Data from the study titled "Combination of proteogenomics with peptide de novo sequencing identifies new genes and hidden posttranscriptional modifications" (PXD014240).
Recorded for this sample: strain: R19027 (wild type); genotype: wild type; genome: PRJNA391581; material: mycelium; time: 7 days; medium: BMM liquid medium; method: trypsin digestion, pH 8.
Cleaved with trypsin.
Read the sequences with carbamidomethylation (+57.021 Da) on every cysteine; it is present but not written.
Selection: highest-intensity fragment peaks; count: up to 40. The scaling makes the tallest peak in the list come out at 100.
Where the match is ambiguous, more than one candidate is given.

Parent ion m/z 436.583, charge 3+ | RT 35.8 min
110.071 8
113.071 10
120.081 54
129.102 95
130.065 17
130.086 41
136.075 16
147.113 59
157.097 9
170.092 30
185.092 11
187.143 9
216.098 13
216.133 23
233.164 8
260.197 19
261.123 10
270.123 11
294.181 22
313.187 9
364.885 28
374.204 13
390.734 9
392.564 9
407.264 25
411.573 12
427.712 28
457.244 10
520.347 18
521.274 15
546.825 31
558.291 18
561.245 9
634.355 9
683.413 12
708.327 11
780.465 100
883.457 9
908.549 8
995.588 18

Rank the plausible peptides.
GGTPSKPYIFLK
P(correct): 99%
Alternative assignments: none

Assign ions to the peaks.
147.113 = y1, 260.197 = y2, 407.264 = y3, 520.347 = y4, 683.413 = y5, 780.465 = y6, 390.734 = y6²⁺, 908.549 = y7, 995.588 = y8, 546.825 = y9²⁺, 364.885 = y9³⁺, 216.098 = b3, 129.102 = y1-H2O, 130.086 = y1-NH3, 883.457 = b9-H2O, 157.097 = int(PS-CO), 185.092 = int(PS), 216.133 = int(SK), 261.123 = int(PY), 313.187 = int(PSK), 374.204 = int(PYI), 521.274 = int(PYIF), 634.355 = int(PYIFL), 120.081 = imm F, 136.075 = imm Y